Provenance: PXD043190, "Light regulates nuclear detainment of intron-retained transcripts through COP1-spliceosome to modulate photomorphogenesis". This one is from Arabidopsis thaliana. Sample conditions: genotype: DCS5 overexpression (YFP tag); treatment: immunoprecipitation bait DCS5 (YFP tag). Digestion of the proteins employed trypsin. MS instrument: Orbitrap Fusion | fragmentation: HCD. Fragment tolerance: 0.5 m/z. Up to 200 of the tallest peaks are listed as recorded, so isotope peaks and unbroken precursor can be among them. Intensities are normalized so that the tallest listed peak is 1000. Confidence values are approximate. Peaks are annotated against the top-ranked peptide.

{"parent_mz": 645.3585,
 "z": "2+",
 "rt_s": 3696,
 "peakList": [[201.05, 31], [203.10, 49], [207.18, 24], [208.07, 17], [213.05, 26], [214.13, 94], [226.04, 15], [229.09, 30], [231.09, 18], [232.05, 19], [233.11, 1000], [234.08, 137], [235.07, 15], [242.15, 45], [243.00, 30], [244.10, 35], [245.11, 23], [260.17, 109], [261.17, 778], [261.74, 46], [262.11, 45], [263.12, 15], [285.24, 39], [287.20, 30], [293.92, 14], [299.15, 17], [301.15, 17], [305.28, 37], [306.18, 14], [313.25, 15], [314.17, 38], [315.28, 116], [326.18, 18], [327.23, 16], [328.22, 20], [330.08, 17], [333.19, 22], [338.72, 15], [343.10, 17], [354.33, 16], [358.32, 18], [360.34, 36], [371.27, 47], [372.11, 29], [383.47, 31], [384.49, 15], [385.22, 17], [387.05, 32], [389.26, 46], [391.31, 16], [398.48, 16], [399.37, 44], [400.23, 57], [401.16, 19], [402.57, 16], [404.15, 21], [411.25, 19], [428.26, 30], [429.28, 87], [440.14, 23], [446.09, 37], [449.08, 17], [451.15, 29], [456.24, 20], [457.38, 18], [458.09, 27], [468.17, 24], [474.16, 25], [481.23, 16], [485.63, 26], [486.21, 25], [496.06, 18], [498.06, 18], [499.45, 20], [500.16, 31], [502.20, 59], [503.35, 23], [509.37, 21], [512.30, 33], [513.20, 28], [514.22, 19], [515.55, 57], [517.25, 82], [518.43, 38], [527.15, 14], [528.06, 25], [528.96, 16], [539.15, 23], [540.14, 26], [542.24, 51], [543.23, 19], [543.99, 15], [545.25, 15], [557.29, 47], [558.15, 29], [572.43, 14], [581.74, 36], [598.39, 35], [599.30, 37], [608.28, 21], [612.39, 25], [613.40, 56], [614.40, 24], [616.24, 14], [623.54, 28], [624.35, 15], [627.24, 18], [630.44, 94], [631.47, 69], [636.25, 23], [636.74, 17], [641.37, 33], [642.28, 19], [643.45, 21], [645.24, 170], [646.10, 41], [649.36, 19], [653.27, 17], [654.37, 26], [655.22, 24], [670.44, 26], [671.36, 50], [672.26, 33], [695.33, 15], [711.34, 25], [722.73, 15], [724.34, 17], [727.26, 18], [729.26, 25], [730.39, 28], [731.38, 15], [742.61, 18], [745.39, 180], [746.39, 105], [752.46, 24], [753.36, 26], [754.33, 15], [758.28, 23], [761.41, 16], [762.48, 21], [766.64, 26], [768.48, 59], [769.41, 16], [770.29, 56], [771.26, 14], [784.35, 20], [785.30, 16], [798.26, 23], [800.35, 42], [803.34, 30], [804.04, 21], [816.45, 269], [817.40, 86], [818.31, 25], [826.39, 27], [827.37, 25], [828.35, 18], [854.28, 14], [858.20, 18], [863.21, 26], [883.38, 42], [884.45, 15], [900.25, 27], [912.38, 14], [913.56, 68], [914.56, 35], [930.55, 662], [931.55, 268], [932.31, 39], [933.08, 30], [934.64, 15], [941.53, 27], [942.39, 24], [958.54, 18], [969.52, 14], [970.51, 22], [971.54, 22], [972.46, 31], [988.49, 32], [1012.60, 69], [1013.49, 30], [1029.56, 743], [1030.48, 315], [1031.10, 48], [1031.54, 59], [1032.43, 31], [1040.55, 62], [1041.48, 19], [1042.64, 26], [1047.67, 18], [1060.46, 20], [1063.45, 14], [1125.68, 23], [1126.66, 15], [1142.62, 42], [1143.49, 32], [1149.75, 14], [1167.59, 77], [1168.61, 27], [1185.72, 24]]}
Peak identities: y2 +IK 260.17, y3 +E 389.26, y5 +QL 630.44, y6 +D 745.39, y7 +A 816.45, y8 +N 930.55, y9 +V 1029.56, y10 +L 1142.62, b2 +FL 261.17, y2-H2O 242.15, y3-H2O 371.27, y5-H2O 612.39, y5-NH3 613.40, a2 233.11, a5 517.25, y5-NH3 13C 614.40, y6 13C 746.39, y7 13C 817.40, y8 13C 931.55
Possible sequences:
* FLVNADQLEIK | confident
Mods: none
Bonds covered: 8 of 10
Specificity: one end was not made by the enzyme
Residues whose order the peaks leave open: Q7-L8, I10-K11